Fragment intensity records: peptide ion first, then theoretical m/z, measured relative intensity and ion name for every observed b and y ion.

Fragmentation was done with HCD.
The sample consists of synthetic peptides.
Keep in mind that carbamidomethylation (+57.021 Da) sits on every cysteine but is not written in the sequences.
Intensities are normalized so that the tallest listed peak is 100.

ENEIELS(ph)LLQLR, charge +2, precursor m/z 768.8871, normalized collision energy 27
175.119; 99.0 <y1>
244.093; 28.0 <b2>
288.203; 50.0 <y2>
373.135; 100.0 <b3>
416.262; 58.0 <y3>
486.219; 21.0 <b4>
529.346; 43.0 <y4>
615.262; 20.0 <b5>
642.430; 19.0 <y5>
728.346; 20.0 <b6>
809.428; 85.0 <y6>
922.512; 40.0 <y7>
1051.555; 48.0 <y8>
1164.639; 31.0 <y9>
1293.681; 44.0 <y10>

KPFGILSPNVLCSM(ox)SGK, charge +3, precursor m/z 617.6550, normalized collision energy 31
147.113; 3.0 <y1>
204.134; 4.0 <y2>
226.155; 5.0 <b2>
291.166; 12.0 <y3>
343.136; 8.0 <y6^2>
372.226; 3.0 <b7^2>
373.223; 2.0 <b3>
399.678; 9.0 <y7^2>
420.753; 6.0 <b8^2>
438.202; 7.0 <y4>
449.212; 1.0 <y8^2>
477.774; 9.0 <b9^2>
525.234; 33.0 <y5>
527.308; 9.0 <b10^2>
543.329; 14.0 <b5>
554.760; 15.0 <y10^2>
656.413; 21.0 <b6>
685.264; 100.0 <y6>
743.445; 61.0 <b7>
798.348; 66.0 <y7>
897.417; 14.0 <y8>
954.541; 57.0 <b9>
1011.460; 7.0 <y9>
1053.609; 22.0 <b10>
1108.513; 3.0 <y10>
1166.693; 4.0 <b11>

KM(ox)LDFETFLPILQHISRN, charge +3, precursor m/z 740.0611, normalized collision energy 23
539.312; 100.0 <y9^2>
626.337; 25.0 <y5>
754.395; 25.0 <y6>
1028.476; 25.0 <b8>
1077.616; 75.0 <y9>
1141.560; 25.0 <b9>

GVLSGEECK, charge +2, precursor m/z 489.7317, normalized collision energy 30
147.113; 6.0 <y1>
157.097; 21.0 <b2>
270.181; 9.0 <b3>
307.143; 18.0 <y2>
357.213; 2.0 <b4>
411.687; 7.0 <y7^2>
436.186; 7.0 <y3>
565.229; 4.0 <y4>
622.250; 41.0 <y5>
709.282; 100.0 <y6>
822.366; 58.0 <y7>

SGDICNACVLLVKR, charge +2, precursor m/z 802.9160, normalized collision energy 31
175.119; 68.2 <y1>
260.088; 100.0 <b3>
303.214; 22.7 <y2>
373.172; 13.6 <b4>
402.282; 27.3 <y3>
515.366; 27.3 <y4>
616.834; 36.4 <y10^2>
628.450; 27.3 <y5>
673.376; 22.7 <y11^2>
718.282; 9.1 <b7>
727.519; 27.3 <y6>
759.400; 9.1 <y13^2>
887.549; 68.2 <y7>
958.587; 54.5 <y8>
1072.630; 77.3 <y9>
1232.660; 100.0 <y10>

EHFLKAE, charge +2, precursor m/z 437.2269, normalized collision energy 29
148.060; 67.0 <y1>
219.098; 41.0 <y2>
267.109; 100.0 <b2>
347.193; 71.0 <y3>
363.700; 14.0 <b6^2>
372.706; 96.0 <y6^2>
414.177; 53.0 <b3>
460.277; 70.0 <y4>
527.261; 12.0 <b4>
607.345; 93.0 <y5>
655.356; 6.0 <b5>
726.393; 6.0 <b6>
744.404; 5.0 <y6>

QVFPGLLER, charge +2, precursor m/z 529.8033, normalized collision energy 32
175.119; 7.0 <y1>
228.134; 17.0 <b2>
304.162; 3.0 <y2>
342.706; 44.0 <y6^2>
375.203; 5.0 <b3>
416.240; 7.0 <y7^2>
417.246; 8.0 <y3>
530.330; 7.0 <y4>
587.351; 23.0 <y5>
684.404; 100.0 <y6>
831.472; 66.0 <y7>
930.541; 4.0 <y8>

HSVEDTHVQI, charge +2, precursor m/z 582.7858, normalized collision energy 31
132.102; 4.0 <y1>
225.098; 39.0 <b2>
260.160; 21.0 <y2>
324.167; 8.0 <b3>
359.229; 7.0 <y3>
403.675; 100.0 <b7^2>
453.209; 37.0 <b4>
496.288; 9.0 <y4>
517.239; 49.0 <b9^2>
568.236; 26.0 <b5>
597.336; 15.0 <y5>
669.284; 43.0 <b6>
712.362; 4.0 <y6>
806.343; 34.0 <b7>
841.405; 7.0 <y7>
905.411; 22.0 <b8>
940.473; 13.0 <y8>
1027.505; 21.0 <y9>

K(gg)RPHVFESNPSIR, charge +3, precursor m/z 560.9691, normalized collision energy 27
175.119; 11.0 <y1>
236.648; 4.0 <y4^2>
317.183; 51.0 <b4^2>
366.717; 86.0 <b5^2>
399.246; 10.0 <b2>
440.251; 45.0 <b6^2>
472.288; 46.0 <y4>
475.241; 7.0 <y8^2>
504.772; 48.0 <b7^2>
548.288; 16.0 <b8^2>
586.331; 17.0 <y5>
605.310; 23.0 <b9^2>
633.358; 60.0 <b4>
641.831; 8.0 <y11^2>
673.363; 51.0 <y6>
719.881; 6.0 <y12^2>
732.426; 17.0 <b5>
802.405; 57.0 <y7>
949.474; 100.0 <y8>
1048.542; 6.0 <y9>

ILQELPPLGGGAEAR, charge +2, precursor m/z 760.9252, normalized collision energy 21
227.175; 2.0 <b2>
355.234; 5.0 <b3>
462.749; 10.0 <y10^2>
484.277; 19.0 <b4>
597.361; 45.0 <b5>
617.300; 3.0 <y7>
647.841; 9.0 <y13^2>
694.413; 2.0 <b6>
827.437; 4.0 <y9>
904.550; 1.0 <b8>
924.490; 100.0 <y10>
1037.574; 5.0 <y11>
1166.616; 4.0 <y12>